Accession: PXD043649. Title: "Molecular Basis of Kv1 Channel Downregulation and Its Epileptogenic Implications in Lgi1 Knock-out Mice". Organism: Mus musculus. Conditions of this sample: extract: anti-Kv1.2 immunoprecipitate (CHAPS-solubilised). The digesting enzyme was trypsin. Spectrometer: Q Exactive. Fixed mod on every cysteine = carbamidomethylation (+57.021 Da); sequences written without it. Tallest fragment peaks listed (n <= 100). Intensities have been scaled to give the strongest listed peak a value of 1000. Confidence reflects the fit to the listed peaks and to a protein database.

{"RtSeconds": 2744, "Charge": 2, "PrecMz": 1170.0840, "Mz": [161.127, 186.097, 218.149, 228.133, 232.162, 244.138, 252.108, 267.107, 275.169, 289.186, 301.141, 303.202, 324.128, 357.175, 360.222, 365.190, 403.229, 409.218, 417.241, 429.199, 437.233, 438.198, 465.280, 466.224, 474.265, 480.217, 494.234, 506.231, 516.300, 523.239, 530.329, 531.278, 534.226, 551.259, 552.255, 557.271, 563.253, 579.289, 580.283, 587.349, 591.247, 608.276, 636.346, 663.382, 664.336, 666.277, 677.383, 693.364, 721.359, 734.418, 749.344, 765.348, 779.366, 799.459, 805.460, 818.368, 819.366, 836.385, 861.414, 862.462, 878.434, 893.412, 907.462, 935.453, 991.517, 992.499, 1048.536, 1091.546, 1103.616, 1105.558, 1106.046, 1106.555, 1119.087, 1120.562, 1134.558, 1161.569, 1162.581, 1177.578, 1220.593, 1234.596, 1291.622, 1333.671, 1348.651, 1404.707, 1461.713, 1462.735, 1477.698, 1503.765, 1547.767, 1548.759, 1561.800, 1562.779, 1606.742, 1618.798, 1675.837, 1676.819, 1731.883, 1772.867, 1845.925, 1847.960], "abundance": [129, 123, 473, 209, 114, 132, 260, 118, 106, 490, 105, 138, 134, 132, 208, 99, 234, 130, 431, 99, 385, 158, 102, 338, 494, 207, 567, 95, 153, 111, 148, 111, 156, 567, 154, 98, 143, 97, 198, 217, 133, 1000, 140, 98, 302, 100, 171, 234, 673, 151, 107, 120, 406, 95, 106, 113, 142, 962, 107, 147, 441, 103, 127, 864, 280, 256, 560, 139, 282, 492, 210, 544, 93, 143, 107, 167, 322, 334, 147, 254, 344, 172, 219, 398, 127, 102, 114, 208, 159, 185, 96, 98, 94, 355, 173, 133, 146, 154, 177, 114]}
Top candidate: no confident match